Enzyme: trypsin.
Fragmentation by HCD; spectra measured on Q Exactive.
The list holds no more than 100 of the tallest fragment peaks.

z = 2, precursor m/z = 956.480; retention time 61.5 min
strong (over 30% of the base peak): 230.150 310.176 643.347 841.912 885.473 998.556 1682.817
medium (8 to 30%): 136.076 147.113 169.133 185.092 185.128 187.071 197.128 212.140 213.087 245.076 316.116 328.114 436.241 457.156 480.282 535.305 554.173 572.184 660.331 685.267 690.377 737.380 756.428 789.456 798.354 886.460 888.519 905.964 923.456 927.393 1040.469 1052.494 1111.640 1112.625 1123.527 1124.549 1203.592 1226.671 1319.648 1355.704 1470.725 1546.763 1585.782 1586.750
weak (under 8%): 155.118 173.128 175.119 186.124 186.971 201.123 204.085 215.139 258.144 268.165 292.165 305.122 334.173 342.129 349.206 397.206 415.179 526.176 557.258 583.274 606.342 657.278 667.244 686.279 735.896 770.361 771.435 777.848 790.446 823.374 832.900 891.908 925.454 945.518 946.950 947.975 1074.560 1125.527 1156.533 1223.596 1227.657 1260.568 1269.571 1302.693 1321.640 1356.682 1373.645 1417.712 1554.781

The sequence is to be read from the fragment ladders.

From precursor m/z 956.480 and charge 2+, the neutral mass comes to 1910.945 Da.

y ladder from the C-terminus, baseline water + proton = 19.018:
y1 147.113: +128.095 = K
y2 310.176: +163.063 = Y
y4 480.282: +170.106 = maybe A + V, or G + L/I; order not shown
y5 643.347: +163.065 = Y
y6 756.428: +113.081 = L/I
y7 885.473: +129.045 = E
y8 998.556: +113.083 = L/I
y9 1111.640: +113.084 = L/I
y10 1226.671: +115.031 = D
y11 1355.704: +129.033 = E
y12 1470.725: +115.021 = D
y14 1682.817: +212.092 = maybe D + P; order not shown
MH+ - last y ion: 229.14 = maybe K + T; order not shown

b ions in order from the N-terminus, measured from a proton (1.007):
b2 230.150: +229.143 = maybe K + T; order not shown
b? 557.258: +327.108 = unidentified residues
b? 1156.533: +599.275 = unidentified residues

Putting the steps together: (229.143 Da)(212.092 Da)DEDLLELY(170.106 Da)YK. This is not a full sequence. Each L may be isoleucine.

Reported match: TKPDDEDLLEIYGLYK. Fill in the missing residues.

TK weighs 229.143, for the gap of 229.143.
PD weighs 212.080, for the gap of 212.092.
GL weighs 170.106, for the gap of 170.106.
The peptide's calculated mass is 1910.951 Da.

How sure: firm
Ions assigned: 136.08 is Y immonium | 147.11 is y1 | 185.09 is int(PD-CO) | 212.14 is b2-H2O | 213.09 is int(PD) | 230.15 is b2 | 245.08 is int(DE) | 292.17 is y2-H2O | 310.18 is y2 | 328.11 is int(PDD) | 457.16 is int(PDDE) | 480.28 is y4 | 557.26 is b5 | 572.18 is int(PDDED) | 643.35 is y5 | 685.27 is int(PDDEDL) | 756.43 is y6 | 832.90 is y14-H2O²⁺ | 841.91 is y14²⁺ | 885.47 is y7 | 905.96 is y15²⁺ | 947.98 is precursor-NH3²⁺ | 998.56 is y8 | 1111.64 is y9 | 1156.53 is b10 | 1226.67 is y10 | 1355.70 is y11 | 1470.73 is y12 | 1682.82 is y14